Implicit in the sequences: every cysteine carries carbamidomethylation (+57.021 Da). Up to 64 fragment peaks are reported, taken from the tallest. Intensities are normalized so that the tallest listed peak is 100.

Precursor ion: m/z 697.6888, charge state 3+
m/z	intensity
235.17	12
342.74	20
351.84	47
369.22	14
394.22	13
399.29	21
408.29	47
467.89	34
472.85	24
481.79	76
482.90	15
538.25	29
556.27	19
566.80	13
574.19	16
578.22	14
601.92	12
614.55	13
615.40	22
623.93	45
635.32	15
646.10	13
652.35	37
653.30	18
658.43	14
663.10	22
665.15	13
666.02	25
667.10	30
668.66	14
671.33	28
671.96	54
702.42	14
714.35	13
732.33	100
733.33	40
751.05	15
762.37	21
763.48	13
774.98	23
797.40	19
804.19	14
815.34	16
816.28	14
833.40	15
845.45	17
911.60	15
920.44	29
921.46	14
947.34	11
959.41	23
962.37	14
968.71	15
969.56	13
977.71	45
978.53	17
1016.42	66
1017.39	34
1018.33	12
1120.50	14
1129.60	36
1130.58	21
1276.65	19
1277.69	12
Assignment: HPDSHQLFIGNLPHEVDK(+8.01)
Posterior probability: 99%
Modified residues: a heavy SILAC label on K18
Monoisotopic mass: 2090.0425 Da
Explained intensity: 59%
Backbone bonds with an ion: 13 of 17
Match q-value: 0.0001
Source protein: Ras GTPase-activating protein-binding protein 1 (G3BP1, Q13283)
Taxon: Homo sapiens
Precursor neutral mass: 2090.045 Da
Annotated peaks: y3 (369.22), y5 (635.32), y6 (732.33), y7 (845.45), y8 (959.41), y9 (1016.42), y10 (1129.60), y11 (1276.65), y17^2 (977.71), y17^3 (652.35), b2 (235.17), b5 (574.19), b6 (702.42), b6^2 (351.84), b7 (815.34), b7^2 (408.29), b8 (962.37), b8^2 (481.79), b9^2 (538.25), b10^2 (566.80), b11^2 (623.93), b16^2 (911.60), y6-H2O (714.35), b12-H2O^2 (671.33), b5-H2O or y10-H2O^2 (556.27), b14^2 or b7-H2O (797.40), y6 13C (733.33), y9 13C (1017.39), y10 13C (1130.58), y11 13C (1277.69)

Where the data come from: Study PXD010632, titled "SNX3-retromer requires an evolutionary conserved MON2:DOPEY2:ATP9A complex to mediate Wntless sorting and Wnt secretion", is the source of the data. Sample origin: Homo sapiens. The sample: strain: RPE-1; material: cell lysate; extract: GFP nanotrap immunoprecipitation; silac channels: GFP (light), GFP-SNX3 (medium), GFP-SNX12 (heavy). Protease for the digest: trypsin. Which instrument and fragmentation? LTQ Orbitrap Velos and CID. Fragment m/z values are accurate only to about 0.5.